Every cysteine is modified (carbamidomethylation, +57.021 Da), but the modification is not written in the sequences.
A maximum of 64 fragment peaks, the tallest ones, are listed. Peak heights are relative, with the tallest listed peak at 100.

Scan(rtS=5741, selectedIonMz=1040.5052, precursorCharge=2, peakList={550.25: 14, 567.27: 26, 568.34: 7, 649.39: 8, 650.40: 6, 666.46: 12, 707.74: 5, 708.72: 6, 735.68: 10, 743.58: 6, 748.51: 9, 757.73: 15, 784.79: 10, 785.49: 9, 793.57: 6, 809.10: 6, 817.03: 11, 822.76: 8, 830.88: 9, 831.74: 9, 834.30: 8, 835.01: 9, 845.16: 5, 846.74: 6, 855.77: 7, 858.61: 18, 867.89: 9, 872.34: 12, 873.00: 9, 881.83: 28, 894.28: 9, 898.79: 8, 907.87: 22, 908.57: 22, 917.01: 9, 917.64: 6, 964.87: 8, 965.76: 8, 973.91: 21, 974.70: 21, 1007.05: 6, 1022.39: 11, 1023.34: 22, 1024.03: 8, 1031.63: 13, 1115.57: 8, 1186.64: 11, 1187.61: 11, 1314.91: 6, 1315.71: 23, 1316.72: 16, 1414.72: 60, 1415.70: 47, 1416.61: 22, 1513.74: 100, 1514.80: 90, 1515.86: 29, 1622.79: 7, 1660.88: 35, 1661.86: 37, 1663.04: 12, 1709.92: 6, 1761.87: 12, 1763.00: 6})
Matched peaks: 567.27 -> y(5), 666.46 -> y(6) +V, 1622.79 -> y(14), 1709.92 -> y(15) +S, 1115.57 -> b(10), 1186.64 -> b(11) +A, 1315.71 -> b(12) +E, 1414.72 -> b(13) +V, 1513.74 -> b(14) +V, 1660.88 -> b(15) +F, 1761.87 -> b(16) +T, 917.01 -> b(17)^2 +A, 550.25 -> y(5)-NH3, 649.39 -> y(6)-NH3 or b(12)-H2O^2, 1031.63 -> p-H2O^2, 568.34 -> y(5) isotope, 1316.72 -> b(12) isotope, 1415.70 -> b(13) isotope, 1514.80 -> b(14) isotope, 1661.86 -> b(15) isotope, 1763.00 -> b(16) isotope
Best candidate: SLGISPFHEFAEVVFTAND
How sure: firm, 99%
Competing matches: none in contention
Modifications: none | Chemical formula: C96H138N22O30 | Calculated monoisotopic mass: 2078.9949 Da | Bonds covered: 10 of 18 | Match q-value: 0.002 | From protein: Transthyretin (TTR, O46375) | Species: Bos taurus | Precursor neutral mass: 2078.996 Da | Peptide ends: one end was not made by the enzyme | Order taken from the database: S1-I4, P6-F10, N18-D19

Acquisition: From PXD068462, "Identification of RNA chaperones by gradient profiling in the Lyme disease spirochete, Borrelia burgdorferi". Sample source (organism): Borreliella burgdorferi. Sample details: run type: fraction series; strain: B31-5A4; material: cell lysate; medium: BSK-II medium; extract: glycerol gradient 10-40% fraction; fraction: fraction 2. Digest: trypsin. The spectra come from LTQ Orbitrap Velos, and fragmentation was by CID. The fragment scans are low resolution (about ±0.5 m/z).